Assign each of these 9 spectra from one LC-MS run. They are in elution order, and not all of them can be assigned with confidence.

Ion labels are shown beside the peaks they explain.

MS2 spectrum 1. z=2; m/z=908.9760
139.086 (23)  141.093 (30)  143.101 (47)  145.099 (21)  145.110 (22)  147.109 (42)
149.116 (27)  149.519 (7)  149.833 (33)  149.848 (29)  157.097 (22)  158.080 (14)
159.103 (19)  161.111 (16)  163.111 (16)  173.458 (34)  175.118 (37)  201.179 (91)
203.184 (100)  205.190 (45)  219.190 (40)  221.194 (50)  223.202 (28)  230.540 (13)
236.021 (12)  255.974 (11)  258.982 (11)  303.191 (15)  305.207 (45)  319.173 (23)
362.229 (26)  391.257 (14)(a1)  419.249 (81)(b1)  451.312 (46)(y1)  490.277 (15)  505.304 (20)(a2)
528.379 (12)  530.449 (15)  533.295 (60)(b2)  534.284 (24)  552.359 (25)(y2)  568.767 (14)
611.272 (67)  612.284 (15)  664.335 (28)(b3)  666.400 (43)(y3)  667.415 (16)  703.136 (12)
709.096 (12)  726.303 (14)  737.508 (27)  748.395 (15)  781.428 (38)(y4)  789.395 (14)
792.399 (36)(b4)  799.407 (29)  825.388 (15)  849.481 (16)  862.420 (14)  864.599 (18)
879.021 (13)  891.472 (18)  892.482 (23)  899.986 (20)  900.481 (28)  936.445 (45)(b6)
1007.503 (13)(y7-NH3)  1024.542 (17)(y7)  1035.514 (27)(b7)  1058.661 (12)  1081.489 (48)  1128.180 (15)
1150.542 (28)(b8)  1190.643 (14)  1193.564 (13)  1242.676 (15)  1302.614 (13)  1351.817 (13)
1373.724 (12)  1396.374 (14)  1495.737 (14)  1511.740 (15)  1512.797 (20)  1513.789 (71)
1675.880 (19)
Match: [iTRAQ8plex]-NNMQSGVN[Deamidated]NTK[iTRAQ8plex] selected as M+1
Posterior probability: 90%

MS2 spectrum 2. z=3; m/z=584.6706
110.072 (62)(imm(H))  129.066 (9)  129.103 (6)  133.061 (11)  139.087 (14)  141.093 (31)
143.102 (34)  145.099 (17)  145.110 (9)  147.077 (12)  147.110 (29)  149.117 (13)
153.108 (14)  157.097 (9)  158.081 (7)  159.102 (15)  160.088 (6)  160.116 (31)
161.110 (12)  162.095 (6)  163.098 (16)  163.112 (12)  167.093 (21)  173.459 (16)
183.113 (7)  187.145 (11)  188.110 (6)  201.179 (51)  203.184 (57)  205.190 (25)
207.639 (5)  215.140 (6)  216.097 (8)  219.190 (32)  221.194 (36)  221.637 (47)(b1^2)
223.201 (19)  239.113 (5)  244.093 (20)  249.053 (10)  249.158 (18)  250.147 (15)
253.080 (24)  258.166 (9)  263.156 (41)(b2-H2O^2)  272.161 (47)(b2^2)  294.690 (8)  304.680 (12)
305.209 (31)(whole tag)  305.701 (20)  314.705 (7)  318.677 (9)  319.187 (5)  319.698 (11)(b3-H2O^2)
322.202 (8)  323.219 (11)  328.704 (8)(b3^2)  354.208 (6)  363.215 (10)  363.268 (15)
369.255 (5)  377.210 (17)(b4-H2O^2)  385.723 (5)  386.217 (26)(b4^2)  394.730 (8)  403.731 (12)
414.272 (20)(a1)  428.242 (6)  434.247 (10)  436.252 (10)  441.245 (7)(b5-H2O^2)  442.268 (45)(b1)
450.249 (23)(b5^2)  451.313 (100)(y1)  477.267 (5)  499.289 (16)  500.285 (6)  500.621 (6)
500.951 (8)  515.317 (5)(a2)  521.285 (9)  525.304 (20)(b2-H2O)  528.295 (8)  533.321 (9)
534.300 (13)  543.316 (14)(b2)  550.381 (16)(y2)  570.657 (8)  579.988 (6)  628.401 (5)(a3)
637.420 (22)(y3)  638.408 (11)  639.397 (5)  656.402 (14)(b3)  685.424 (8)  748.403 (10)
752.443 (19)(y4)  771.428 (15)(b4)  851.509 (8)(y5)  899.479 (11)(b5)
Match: [iTRAQ8plex]-HTLN[Deamidated]QVDSVK[iTRAQ8plex] selected as M+2
Posterior probability: 90%

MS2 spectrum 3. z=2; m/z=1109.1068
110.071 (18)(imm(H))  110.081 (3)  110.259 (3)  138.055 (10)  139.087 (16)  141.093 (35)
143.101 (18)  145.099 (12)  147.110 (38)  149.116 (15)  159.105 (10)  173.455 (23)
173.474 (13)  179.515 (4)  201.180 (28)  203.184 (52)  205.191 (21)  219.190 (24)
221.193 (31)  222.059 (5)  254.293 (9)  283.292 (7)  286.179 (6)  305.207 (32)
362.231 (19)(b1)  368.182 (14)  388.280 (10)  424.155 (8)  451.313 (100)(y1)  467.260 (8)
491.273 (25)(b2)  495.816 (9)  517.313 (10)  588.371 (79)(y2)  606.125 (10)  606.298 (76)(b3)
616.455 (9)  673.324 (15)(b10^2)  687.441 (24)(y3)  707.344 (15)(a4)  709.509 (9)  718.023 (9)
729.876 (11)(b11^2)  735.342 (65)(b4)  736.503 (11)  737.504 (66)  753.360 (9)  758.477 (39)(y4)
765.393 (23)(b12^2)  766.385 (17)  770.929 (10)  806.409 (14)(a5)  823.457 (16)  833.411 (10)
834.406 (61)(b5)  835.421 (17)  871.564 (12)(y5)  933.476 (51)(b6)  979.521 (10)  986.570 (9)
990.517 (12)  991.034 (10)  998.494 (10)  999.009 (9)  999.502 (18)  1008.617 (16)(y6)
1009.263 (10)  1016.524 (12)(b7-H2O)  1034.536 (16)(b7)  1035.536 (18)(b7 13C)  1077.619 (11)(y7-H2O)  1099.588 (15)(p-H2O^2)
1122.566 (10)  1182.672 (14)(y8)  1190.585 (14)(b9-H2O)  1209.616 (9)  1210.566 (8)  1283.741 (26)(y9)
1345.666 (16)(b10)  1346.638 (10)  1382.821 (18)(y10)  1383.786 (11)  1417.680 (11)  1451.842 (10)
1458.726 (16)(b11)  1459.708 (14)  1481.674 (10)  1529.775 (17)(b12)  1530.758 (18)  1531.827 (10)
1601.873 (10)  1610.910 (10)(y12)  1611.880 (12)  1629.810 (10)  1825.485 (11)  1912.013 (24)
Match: [iTRAQ8plex]-GEDEVVTSSHLAVHK[iTRAQ8plex] selected as M+1
Posterior probability: 99%

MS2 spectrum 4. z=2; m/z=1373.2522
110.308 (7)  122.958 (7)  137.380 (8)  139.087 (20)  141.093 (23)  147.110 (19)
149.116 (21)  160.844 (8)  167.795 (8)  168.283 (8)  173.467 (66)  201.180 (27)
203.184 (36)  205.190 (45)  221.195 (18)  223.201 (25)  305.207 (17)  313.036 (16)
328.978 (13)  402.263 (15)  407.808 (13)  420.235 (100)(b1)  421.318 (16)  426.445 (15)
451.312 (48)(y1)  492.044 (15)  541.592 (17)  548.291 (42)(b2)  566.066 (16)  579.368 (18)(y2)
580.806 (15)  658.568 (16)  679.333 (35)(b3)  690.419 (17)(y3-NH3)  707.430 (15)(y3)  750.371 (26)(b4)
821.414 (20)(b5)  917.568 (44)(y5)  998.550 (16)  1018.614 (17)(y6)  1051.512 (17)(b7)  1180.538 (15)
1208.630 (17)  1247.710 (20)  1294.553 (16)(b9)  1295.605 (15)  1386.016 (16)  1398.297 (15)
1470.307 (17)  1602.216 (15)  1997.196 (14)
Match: [iTRAQ8plex]-DQMAATEQDK[iTRAQ8plex]TPLQQK[iTRAQ8plex] selected as M+1
Posterior probability: 85%
Next best: [iTRAQ8plex]-DQMAATEQ[Deamidated]DK[iTRAQ8plex]TPLQQK[iTRAQ8plex] (10%)
A deamidated peptide is hard to tell from a heavier isotope of the unmodified one.

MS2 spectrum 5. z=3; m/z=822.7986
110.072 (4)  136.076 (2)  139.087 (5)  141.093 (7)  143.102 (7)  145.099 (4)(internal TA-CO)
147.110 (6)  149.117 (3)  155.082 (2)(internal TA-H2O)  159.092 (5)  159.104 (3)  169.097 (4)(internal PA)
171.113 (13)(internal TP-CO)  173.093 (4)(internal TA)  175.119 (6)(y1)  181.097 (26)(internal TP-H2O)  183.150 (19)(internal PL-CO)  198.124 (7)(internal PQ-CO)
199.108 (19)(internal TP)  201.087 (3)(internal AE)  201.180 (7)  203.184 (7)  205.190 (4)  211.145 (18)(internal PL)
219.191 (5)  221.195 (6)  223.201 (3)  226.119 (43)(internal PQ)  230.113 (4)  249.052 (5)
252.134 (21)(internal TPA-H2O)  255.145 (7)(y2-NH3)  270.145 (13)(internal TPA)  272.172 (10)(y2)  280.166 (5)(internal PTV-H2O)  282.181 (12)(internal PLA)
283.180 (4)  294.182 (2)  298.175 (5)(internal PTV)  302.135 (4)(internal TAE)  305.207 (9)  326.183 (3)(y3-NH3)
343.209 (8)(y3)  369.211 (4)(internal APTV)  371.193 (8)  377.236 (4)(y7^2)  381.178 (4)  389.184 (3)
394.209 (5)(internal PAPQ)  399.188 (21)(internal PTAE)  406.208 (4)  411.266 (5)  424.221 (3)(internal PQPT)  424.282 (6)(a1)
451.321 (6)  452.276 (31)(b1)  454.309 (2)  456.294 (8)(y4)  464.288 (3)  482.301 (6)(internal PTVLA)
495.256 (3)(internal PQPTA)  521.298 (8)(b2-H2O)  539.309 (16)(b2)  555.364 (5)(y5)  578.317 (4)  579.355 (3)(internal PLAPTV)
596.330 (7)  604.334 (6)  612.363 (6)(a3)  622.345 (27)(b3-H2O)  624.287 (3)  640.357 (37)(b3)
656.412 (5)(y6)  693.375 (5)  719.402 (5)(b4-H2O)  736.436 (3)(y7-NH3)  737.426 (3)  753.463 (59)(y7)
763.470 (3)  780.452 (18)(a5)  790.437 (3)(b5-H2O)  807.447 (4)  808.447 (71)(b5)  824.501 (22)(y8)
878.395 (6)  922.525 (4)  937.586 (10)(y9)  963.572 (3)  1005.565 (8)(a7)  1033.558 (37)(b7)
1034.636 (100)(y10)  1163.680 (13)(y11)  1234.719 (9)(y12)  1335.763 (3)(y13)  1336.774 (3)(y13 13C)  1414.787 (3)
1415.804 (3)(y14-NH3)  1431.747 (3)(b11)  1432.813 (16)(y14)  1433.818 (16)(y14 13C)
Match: [iTRAQ8plex]-FSTPAPQPTAEPLAPTVLAPR selected as M+1
Posterior probability: 99%

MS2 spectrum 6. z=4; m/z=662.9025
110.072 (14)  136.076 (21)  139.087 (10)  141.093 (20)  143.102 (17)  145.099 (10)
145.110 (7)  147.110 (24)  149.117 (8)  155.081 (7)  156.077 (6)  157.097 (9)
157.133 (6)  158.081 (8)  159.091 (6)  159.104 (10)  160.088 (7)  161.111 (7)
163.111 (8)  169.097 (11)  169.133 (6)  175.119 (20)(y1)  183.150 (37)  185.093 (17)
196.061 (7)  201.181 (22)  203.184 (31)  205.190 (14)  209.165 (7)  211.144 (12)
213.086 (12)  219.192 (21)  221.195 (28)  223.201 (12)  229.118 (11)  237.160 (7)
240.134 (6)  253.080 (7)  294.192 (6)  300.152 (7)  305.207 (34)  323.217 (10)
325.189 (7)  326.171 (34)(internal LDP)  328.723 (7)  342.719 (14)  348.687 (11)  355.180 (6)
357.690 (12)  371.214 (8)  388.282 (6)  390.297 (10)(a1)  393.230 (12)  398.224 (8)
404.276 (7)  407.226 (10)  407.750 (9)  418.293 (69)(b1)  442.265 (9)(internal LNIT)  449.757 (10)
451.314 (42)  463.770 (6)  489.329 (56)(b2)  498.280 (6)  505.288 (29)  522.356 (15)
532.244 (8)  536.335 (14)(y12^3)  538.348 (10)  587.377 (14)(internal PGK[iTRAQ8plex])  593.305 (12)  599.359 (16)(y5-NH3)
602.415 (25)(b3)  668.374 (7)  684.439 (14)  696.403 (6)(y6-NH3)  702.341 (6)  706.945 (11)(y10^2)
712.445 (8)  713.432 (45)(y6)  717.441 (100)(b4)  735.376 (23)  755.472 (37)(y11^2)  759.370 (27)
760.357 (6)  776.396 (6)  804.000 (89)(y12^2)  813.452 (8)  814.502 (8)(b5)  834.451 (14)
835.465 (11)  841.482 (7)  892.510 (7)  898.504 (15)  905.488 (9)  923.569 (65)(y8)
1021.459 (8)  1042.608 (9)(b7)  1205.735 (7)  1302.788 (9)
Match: [iTRAQ8plex]-LALDPIDPPGK[iTRAQ8plex]PIPLNITR
Posterior probability: 99%
Precursor error: -2.9 ppm

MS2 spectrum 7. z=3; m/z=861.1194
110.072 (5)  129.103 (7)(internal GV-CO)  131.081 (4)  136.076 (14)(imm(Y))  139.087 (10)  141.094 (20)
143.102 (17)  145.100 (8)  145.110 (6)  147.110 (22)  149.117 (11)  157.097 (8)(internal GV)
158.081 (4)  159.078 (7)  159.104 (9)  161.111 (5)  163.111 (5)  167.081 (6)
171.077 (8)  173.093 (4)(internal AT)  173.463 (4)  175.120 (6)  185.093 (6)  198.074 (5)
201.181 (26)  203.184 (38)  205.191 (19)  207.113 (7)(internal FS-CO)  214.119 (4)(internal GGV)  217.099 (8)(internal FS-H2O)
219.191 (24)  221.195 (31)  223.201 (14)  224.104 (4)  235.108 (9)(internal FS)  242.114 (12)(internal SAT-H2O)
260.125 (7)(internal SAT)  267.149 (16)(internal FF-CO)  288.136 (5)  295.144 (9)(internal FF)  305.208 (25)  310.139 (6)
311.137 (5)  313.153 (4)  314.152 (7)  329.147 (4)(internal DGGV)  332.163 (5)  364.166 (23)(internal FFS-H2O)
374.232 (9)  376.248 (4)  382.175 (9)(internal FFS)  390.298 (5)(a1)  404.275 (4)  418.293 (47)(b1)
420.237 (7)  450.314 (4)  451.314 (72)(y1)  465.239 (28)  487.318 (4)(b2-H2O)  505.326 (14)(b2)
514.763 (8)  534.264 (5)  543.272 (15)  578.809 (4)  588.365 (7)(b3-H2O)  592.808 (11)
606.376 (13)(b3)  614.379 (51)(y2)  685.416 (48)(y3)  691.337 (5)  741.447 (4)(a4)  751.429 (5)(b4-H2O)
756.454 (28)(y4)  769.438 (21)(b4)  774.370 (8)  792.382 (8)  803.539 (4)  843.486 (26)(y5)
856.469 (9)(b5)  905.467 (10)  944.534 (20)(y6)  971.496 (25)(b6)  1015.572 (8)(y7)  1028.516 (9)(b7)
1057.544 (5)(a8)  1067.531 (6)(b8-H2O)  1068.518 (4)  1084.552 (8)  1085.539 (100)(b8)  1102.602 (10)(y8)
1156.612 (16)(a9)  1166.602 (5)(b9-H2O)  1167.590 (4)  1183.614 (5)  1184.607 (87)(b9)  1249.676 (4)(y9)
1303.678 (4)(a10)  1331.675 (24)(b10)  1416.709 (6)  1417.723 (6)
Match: [iTRAQ8plex]-LSTYSDGGVFFSATSAAYK[iTRAQ8plex] selected as M+1
Posterior probability: 99%

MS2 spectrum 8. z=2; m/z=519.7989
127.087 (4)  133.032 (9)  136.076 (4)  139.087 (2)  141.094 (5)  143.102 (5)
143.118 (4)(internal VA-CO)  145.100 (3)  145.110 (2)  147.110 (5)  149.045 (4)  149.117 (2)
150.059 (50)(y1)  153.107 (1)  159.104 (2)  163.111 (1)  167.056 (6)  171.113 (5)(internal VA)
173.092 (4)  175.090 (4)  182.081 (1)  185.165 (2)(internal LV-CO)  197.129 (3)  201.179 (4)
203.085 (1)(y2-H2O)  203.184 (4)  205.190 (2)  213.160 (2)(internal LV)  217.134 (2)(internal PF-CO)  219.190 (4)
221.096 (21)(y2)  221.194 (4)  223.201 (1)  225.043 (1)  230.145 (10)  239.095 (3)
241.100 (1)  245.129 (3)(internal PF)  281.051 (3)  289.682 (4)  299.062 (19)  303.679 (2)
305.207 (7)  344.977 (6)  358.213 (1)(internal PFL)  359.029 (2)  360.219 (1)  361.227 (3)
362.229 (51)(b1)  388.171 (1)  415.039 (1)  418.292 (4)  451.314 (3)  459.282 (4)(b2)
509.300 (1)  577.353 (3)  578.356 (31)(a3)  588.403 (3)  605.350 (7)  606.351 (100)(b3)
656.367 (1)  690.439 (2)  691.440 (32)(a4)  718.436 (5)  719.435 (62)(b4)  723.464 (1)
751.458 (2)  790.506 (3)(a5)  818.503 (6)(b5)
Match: [iTRAQ8plex]-GPFLVAM
Posterior probability: 98%
Precursor error: -5.2 ppm

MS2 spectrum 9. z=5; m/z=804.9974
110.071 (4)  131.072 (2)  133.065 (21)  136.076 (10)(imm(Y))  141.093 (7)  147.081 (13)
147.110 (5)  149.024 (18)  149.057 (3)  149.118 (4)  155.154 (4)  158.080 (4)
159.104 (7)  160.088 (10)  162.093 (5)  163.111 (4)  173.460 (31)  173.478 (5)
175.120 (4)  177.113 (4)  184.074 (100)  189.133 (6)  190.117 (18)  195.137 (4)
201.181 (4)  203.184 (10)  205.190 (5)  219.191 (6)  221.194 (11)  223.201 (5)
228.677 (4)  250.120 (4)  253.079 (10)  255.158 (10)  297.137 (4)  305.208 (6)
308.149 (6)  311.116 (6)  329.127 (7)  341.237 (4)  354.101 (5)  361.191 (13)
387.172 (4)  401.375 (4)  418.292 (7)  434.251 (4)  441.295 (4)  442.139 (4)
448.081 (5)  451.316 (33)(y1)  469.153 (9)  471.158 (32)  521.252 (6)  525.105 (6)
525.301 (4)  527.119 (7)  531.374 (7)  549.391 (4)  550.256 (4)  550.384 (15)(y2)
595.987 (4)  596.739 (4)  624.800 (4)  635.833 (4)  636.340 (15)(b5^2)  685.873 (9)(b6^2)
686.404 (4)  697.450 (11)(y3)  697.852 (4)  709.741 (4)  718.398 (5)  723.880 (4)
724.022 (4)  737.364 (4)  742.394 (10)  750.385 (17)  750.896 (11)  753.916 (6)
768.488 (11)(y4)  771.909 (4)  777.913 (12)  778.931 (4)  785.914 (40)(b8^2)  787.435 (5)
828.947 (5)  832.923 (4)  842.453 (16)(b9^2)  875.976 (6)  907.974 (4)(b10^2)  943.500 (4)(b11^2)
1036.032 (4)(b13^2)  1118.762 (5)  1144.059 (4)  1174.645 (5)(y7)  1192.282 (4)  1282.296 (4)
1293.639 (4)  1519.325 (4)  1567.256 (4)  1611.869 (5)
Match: [iTRAQ8plex]-M[Oxidation]K[iTRAQ8plex]EEEVEALMAGQEDSN[Deamidated]GC[Carbamidomethyl]INYEAFVK[iTRAQ8plex]
Posterior probability: 55%
Next best: [iTRAQ8plex]-M[Oxidation]K[iTRAQ8plex]EEEVEALMAGQEDSNGC[Carbamidomethyl]INYEAFVK[iTRAQ8plex] selected as M+1 (35%)
A deamidated peptide is hard to tell from a heavier isotope of the unmodified one.

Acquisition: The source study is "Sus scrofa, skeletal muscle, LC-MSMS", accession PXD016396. The analysed material came from Sus scrofa domesticus. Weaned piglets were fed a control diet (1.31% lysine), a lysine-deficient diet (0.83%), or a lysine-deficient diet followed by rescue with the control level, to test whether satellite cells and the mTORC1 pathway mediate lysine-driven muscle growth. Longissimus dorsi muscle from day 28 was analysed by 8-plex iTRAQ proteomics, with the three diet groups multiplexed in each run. Peptides were generated by digestion with trypsin. Instrument: Orbitrap Fusion (fragmentation by HCD).